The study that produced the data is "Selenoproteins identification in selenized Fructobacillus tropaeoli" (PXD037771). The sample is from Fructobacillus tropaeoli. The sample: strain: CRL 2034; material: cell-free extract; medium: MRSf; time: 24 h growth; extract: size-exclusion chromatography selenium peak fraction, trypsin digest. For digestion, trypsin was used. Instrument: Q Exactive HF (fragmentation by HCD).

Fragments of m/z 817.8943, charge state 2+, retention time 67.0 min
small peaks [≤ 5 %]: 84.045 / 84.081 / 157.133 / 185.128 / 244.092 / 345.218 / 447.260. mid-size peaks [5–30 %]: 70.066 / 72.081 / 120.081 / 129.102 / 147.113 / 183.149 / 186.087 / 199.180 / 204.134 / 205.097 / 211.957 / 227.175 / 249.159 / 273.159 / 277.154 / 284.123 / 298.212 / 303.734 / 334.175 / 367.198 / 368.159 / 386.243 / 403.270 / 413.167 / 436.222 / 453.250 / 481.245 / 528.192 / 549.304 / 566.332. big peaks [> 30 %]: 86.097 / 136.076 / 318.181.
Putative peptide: FGLYLPADEDFYGK
Reliability: high, 90%
Modified residues: none | Formula: C79H107N15O23 | Error: +4.7 ppm | Backbone bonds with an ion: 6 of 13 | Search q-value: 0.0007 | From protein: DNA polymerase I (polA, A0ABM9MRW5) | Location: 436-449 | Neutral mass: 1633.774 Da
Peak annotations: 147.113 is y1, 204.134 is y2, 367.198 is y3, 205.097 is b2, 318.181 is b3, 481.245 is b4, 129.102 is y1-H2O, 453.250 is a4, 249.159 is int(LY-CO), 277.154 is int(LY), 284.123 is int(PAD), 334.175 is int(GLY), 368.159 is int(FYG), 413.167 is int(PADE), 447.260 is int(GLYL), 528.192 is int(PADED), 70.066 is imm(P), 84.045 is imm(E-H2O), 84.081 is imm(K-NH3), 86.097 is imm(L/I), 120.081 is imm(F), 136.076 is imm(Y)